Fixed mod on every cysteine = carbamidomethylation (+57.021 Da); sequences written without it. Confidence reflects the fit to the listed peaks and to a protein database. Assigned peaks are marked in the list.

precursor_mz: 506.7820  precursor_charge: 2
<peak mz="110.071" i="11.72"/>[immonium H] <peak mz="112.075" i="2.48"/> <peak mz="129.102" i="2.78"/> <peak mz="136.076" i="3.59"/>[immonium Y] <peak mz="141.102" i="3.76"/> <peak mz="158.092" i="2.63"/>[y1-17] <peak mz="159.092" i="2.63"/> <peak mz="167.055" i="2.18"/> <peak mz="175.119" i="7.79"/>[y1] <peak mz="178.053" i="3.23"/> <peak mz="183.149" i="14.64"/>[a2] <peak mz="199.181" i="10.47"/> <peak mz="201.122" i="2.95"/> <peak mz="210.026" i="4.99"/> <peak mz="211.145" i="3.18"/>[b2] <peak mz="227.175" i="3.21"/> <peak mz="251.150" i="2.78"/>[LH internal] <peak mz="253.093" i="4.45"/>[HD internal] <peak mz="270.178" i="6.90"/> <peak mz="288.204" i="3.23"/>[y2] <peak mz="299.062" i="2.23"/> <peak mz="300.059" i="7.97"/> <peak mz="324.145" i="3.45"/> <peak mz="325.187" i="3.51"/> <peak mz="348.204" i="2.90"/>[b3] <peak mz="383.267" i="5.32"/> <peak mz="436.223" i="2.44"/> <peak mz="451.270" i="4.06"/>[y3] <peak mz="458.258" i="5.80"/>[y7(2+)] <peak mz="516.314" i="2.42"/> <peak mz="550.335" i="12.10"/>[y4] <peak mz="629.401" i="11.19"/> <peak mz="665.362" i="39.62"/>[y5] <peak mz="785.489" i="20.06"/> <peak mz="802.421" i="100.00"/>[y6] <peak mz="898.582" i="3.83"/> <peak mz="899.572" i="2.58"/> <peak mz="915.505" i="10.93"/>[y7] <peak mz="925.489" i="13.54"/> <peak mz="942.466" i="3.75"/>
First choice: PLHDVYIR
Match confidence: 0.99
Formula: C47H73N13O12 | Monoisotopic mass: 1011.5502 Da | Error: -0.7 ppm | Share of listed intensity explained: 64% | Backbone bonds with an ion: 7 of 7 | Protein match: Small ribosomal subunit protein eS1 (RpS3A, P55830) | Position in protein: 209-216 | Taxon: Drosophila melanogaster | Measured neutral mass: 1011.549 Da | Peptide ends: one end was not made by the enzyme

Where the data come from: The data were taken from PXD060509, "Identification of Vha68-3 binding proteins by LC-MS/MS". The sample material stems from Drosophila melanogaster. The study identifies proteins that bind Vha68-3 in Drosophila S2 cells. HA-tagged Vha68-3 was expressed and immunoprecipitated with anti-HA beads, and bound proteins were identified by label-free LC-MS/MS and compared with a control immunoprecipitation. Sample details: strain: S2 cell line; material: cells; extract: anti-HA immunoprecipitate, in-gel digest. Cleaved with trypsin. What were the spectra measured on? Orbitrap Fusion Lumos. The peak lists were processed by MaxQuant, which moves fragments of known charge to their 1+ m/z.